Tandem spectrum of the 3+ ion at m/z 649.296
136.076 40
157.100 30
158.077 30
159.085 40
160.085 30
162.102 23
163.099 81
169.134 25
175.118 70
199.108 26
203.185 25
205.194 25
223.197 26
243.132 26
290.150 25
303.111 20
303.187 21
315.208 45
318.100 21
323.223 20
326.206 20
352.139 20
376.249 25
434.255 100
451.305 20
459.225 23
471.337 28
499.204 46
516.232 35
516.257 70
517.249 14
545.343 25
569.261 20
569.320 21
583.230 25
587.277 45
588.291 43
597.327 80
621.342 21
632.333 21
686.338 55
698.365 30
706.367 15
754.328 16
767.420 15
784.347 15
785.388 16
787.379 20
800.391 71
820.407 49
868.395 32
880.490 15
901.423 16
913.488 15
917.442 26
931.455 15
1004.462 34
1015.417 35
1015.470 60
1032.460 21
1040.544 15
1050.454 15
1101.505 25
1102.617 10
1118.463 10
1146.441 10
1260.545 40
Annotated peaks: {"175.118": "y1", "290.150": "y2", "516.232": "y4", "587.277": "y5", "686.338": "y6", "800.391": "y7", "434.255": "b1", "597.327": "b2", "698.365": "b3", "785.388": "b4", "1015.470": "b6", "1260.545": "b8", "569.261": "y5-H2O", "569.320": "a2", "136.076": "immonium Y"}
Matches:
  [iTRAQ8plex]-EYTSDDMNVAPEDR | 0.99
Modified residues: an iTRAQ 8-plex tag on the N-terminus
Molecular formula: C73[13C]7H124N21[15N]O32S
Theoretical neutral mass: 1944.8678 Da
Explained intensity: 35%
Cleavages seen: 11 of 13
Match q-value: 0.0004
Stretches of unproven order: P11-E12

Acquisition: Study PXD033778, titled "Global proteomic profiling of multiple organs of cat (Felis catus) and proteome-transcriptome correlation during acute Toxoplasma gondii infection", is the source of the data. Sample organism: Felis catus. Recorded for this sample: time: 7 days post-infection. Peptides were produced with trypsin as the protease. Recorded on TripleTOF 5600.